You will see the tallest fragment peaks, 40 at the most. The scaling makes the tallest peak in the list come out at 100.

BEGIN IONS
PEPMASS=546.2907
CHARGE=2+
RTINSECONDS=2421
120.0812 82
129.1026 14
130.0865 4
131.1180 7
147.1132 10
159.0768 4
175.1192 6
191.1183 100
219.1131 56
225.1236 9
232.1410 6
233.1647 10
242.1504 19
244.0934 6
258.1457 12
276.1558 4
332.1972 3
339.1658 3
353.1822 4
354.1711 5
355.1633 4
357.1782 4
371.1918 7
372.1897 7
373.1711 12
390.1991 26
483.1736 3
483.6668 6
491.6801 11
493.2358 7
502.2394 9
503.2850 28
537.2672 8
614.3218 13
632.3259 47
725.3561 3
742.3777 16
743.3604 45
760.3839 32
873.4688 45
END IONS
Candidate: AFLQELNEK (confidence 99%)
PTMs: none; Share of listed intensity explained: 84%; Bond coverage: 7 of 8; Source protein: Interferon-induced protein with tetratricopeptide repeats 2 (IFIT2, P09913); Neutral mass: 1090.567 Da; Residues whose order the peaks leave open: A1-F2
Peak identities: 147.1132 (y1), 276.1558 (y2), 390.1991 (y3), 503.2850 (y4), 632.3259 (y5), 760.3839 (y6), 873.4688 (y7), 219.1131 (b2), 332.1972 (b3), 129.1026 (y1-H2O), 130.0865 (y1-NH3), 258.1457 (y2-H2O), 372.1897 (y3-H2O), 373.1711 (y3-NH3), 742.3777 (y6-H2O), 743.3604 (y6-NH3), 191.1183 (a2), 242.1504 (internal LQ), 244.0934 (internal NE), 339.1658 (internal ELN-H2O), 353.1822 (internal LQE-H2O), 357.1782 (internal ELN), 371.1918 (internal LQE), 120.0812 (imm F)

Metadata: Derived from Homo sapiens. Fragmentation: HCD.